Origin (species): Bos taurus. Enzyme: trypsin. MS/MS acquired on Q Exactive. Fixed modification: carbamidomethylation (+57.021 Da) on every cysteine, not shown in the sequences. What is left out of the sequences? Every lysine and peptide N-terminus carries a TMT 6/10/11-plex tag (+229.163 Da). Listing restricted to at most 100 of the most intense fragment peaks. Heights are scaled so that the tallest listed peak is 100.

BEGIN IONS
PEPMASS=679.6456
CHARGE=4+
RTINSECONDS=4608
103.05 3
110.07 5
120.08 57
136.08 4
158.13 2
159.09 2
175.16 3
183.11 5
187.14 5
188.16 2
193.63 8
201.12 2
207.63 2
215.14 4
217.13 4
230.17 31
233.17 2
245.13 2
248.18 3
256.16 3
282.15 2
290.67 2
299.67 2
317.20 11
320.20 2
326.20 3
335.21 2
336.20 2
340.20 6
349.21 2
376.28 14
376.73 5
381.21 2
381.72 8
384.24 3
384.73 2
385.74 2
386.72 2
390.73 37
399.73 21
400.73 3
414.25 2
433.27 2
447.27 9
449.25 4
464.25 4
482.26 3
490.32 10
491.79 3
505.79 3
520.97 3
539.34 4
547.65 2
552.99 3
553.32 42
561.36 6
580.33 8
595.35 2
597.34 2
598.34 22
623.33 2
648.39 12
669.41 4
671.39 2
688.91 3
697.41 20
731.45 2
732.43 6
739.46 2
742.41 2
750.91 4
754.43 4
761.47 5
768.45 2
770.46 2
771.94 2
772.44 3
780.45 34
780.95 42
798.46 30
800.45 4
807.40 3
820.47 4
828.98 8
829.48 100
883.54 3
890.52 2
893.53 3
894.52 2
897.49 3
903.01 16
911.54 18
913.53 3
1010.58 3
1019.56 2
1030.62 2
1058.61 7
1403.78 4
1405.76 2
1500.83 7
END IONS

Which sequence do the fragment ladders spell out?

The precursor's neutral mass is 2714.553 Da, given m/z 679.6456 and charge 4+.

In the y series, reading runs from the C-terminus and begins at water plus a proton (19.018):
y1 376.28: +357.26 = K(+229.16)
y2 490.32: +114.04 = N
y3 561.36: +71.04 = A
y4 648.39: +87.03 = S
y5 761.47: +113.08 = L/I
y6 890.52: +129.05 = E
y7 1019.56: +129.04 = E
Intact peptide (MH+) less the final y ion: 1696.00 = a gap, left open

b ladder as read from the N-terminus, with a proton (1.007) as the base:
b1 317.20: +316.19 = S with the terminal +229.16
b2 414.25: +97.05 = P
b4 598.34: +184.09 = a gap that could be P + S
b5 697.41: +99.07 = V
b6 798.46: +101.05 = T
b7 911.54: +113.08 = L/I
b8 1058.61: +147.07 = F

b 1058.61 plus y 1019.56 differs from the neutral mass plus two protons by 638.40 = a gap, left open

Combined: SP[gap 184.09]VTLF[gap 638.40]EELSANK. These steps give only the mass of each gap. Mass does not tell L from I, so L stands for either.

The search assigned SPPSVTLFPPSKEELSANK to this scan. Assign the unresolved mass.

The gap of 184.09 is PS, calculated 184.085.
The gap of 638.40 is PPSK(+229.16), calculated 638.395.
Total: 2714.546 Da calculated, 2714.553 Da from the precursor.

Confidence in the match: 0.99
Peak labels: 120.08 [F immonium], 183.11 [int. VT-H2O], 187.14 [int. TL-CO], 201.12 [int. VT], 215.14 [int. TL], 217.13 [int. FP-CO], 230.17 [intact tag], 245.13 [int. FP], 282.15 [int. PPS], 317.20 [b1], 376.28 [y1], 381.21 [int. PPSV], 414.25 [b2], 482.26 [int. PPSVT], 490.32 [y2], 520.97 [y10^3], 553.32 [y11^3], 561.36 [y3], 580.33 [b4-H2O], 595.35 [int. PPSVTL], 598.34 [b4], 648.39 [y4], 669.41 [a5], 671.39 [int. PSKE], 688.91 [y8^2], 697.41 [b5], 732.43 [y9^2], 761.47 [y5], 768.45 [int. PPSKE], 770.46 [a6], 771.94 [y10-H2O^2], 772.44 [y10-NH3^2], 780.45 [b6-H2O], 780.95 [y10^2], 798.46 [b6], 820.47 [y11-H2O^2], 829.48 [y11^2], 883.54 [a7], 890.52 [y6], 893.53 [b7-H2O], 897.49 [int. PPSKEE], 903.01 [y12^2], 911.54 [b7], 913.53 [b13^2], 1019.56 [y7], 1058.61 [b8]